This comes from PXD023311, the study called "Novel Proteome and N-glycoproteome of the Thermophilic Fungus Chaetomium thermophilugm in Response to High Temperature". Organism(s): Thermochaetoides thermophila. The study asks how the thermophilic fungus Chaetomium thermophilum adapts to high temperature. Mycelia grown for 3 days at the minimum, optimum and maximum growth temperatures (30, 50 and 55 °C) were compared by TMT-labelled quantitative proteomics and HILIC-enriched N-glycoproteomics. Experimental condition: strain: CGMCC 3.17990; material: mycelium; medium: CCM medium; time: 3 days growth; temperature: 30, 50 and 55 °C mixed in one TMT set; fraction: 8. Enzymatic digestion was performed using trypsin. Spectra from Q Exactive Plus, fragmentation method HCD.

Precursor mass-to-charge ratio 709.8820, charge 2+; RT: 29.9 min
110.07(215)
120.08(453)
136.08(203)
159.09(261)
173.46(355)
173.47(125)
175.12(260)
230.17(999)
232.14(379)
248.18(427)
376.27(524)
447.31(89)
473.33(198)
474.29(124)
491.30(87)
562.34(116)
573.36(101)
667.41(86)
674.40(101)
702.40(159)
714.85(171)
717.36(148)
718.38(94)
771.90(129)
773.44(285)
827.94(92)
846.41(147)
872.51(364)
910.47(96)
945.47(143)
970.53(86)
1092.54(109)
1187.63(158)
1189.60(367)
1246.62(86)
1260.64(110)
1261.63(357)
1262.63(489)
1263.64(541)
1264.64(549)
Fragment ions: 175.12 (y1 +R) | 232.14 (y2 +G) | 717.36 (y6) | 846.41 (y7 +E) | 945.47 (y8 +V) | 1092.54 (y9 +F) | 474.29 (b2 +(+229.16)-PF) | 573.36 (b3 +V) | 702.40 (b4 +E) | 773.44 (b5 +A) | 872.51 (b6 +V) | 1187.63 (b8 +WE) | 674.40 (a4) | 120.08 (immonium F) | 159.09 (immonium W) | 230.17 (cleaved tag)
Ranked matches:
- (+229.16)-PFVEAVWEGR, 99%
Mods: a TMT 6/10/11-plex tag on the N-terminus
Molecular formula: C64[13C]4H100N15[15N]O17
Calculated mass: 1417.7557 Da
Cleavages seen: 8 of 9